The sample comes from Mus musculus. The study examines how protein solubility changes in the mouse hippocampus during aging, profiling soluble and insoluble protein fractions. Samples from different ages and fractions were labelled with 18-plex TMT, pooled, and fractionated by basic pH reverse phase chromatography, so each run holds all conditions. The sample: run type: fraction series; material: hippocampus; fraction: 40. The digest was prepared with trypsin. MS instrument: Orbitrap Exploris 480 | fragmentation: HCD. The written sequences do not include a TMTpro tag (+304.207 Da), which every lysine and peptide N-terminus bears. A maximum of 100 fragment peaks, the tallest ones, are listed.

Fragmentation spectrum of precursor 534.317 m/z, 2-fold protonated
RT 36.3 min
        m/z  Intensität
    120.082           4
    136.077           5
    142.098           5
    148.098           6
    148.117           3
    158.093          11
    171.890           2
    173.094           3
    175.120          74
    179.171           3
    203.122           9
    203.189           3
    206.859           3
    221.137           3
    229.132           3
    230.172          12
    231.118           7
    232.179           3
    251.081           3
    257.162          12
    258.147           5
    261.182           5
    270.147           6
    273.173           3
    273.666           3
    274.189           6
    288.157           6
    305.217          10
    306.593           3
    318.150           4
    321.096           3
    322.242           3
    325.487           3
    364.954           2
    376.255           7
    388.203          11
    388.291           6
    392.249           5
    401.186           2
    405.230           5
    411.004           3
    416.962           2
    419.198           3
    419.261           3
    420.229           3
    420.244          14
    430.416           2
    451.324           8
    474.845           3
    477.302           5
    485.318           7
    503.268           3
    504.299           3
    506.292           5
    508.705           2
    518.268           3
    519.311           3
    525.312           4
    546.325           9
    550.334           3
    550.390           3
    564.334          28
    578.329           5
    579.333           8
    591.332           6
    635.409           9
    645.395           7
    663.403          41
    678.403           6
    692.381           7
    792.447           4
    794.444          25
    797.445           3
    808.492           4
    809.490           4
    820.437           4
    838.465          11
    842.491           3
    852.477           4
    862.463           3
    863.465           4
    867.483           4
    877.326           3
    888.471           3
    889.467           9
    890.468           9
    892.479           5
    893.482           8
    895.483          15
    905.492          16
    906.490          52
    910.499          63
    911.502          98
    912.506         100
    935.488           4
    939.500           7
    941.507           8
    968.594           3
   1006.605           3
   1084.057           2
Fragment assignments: y1 (175.120) | y2 (274.189) | y3 (405.230) | y4 (504.299) | y5 (591.332) | y6 (692.381) | b1 (376.255) | b2 (477.302) | b3 (564.334) | b4 (663.403) | b5 (794.444) | y1-NH3 (158.093) | y2-NH3 (257.162) | y3-NH3 (388.203) | b3-H2O (546.325) | b4-H2O (645.395) | a4 (635.409) | precursor-H2O 2+ (525.312) | int TSV-H2O (270.147) | int TSV (288.157) | int SVM (318.150) | int TSVM (419.198) | tag ion (305.217)
Top hit: ATSVMVR (99%)
Molecular formula: C39[13C]7H83N11[15N]2O13S | Calculated monoisotopic mass: 1066.6130 Da | Backbone bonds with an ion: 6 of 6 | Neutral mass: 1066.619 Da | Stretches of unproven order: none